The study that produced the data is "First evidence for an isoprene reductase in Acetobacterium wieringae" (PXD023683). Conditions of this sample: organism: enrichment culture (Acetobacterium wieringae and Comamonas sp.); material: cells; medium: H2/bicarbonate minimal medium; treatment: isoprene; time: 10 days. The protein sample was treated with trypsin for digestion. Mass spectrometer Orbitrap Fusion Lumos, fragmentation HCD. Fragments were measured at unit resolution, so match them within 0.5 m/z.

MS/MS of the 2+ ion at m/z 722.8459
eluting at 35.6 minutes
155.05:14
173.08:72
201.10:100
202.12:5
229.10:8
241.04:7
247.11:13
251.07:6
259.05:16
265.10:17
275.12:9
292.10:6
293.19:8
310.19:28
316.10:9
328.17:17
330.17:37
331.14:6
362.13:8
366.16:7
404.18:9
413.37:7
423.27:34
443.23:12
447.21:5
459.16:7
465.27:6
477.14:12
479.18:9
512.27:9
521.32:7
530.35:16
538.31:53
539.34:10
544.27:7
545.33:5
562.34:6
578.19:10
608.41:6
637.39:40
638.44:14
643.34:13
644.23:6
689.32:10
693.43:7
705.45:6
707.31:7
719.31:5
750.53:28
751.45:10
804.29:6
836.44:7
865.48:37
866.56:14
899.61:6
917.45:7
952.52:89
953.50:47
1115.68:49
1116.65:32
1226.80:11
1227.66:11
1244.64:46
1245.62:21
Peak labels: 310.19 y2, 423.27 y3, 538.31 y4, 637.39 y5, 750.53 y6, 865.48 y7, 952.52 y8, 1115.68 y9, 1244.64 y10, 201.10 b2, 330.17 b3, 292.10 y2-H2O, 293.19 y2-NH3, 521.32 y4-NH3, 562.34 b5-H2O, 173.08 a2, 465.27 a4, 539.34 y4 M+1, 638.44 y5 M+1, 751.45 y6 M+1, 866.56 y7 M+1, 953.50 y8 M+1, 1116.65 y9 M+1, 1245.62 y10 M+1
Proposed sequence: AEEYSDLVDLYK (very high, 99%)
Modifications: none
Chemical formula: C65H97N13O24
Calculated mass: 1443.6769 Da
Precursor error: +0.2 ppm
Matched intensity: 69%
Observed mass: 1443.677 Da
Order not shown by the fragments: A1-E2, Y11-K12